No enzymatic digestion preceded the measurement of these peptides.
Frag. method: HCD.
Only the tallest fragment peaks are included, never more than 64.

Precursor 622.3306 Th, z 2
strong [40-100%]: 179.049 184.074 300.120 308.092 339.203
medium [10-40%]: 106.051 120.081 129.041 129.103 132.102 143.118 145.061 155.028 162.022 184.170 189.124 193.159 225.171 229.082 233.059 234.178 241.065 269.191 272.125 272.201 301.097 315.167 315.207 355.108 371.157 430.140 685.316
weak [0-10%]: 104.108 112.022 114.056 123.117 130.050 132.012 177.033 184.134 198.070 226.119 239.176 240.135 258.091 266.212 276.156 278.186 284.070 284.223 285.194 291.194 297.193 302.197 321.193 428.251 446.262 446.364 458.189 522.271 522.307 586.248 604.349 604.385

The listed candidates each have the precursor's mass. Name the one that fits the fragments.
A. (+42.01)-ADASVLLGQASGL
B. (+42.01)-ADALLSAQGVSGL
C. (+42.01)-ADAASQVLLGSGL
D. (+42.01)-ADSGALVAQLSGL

C

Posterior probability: 0.99
Explained peaks:
- b1, 114.056
- y1, 132.102
- y2, 189.124
- b2, 229.082
- a3, 272.125
- y3, 276.156
- b3, 300.120
- y4-H2O, 315.167
- b4, 371.157
- y5-H2O, 428.251
- y5, 446.262
- b5, 458.189
- b6, 586.248
- b7, 685.316